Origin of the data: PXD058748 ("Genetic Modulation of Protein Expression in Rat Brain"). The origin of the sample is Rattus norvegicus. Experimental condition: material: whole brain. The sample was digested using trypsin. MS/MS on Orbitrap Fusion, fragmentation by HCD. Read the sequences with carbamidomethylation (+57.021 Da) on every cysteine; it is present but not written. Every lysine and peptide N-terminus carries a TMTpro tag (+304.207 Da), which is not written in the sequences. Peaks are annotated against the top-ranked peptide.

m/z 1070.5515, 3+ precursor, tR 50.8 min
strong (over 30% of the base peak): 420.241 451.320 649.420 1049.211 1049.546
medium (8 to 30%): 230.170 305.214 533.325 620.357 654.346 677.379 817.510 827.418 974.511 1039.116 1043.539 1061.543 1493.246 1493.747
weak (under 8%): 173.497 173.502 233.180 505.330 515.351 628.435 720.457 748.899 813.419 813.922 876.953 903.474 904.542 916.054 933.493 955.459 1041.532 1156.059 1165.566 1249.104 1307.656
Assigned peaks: 305.214 (tag ion), 420.241 (b1), 451.320 (y1), 505.330 (a2), 533.325 (b2), 620.357 (b3), 649.420 (y3), 677.379 (b4), 720.457 (y4), 817.510 (y5), 903.474 (b6), 904.542 (y6), 974.511 (b7), 1043.539 (b8-H2O), 1049.211 (prec-CH4SO+++), 1049.546 (prec-CH4SO+++ 13C), 1061.543 (b8)
Suggested sequence: DLSGPEASPSVM[Oxidation]PEVLSECSPAPTK
Probability correct: 90%
Close rivals: n/a
Modified residues: oxidation on M12 | Calculated monoisotopic mass: 3208.6129 Da | Error: +6.2 ppm | Bond coverage: 12 of 24 | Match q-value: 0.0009 | From protein: Protrudin (Zfyve27, Q6P7B7) | Taxon: Rattus norvegicus | Neutral mass: 3208.633 Da | Order not shown by the fragments: P5-E6, P9-C19, P23-T24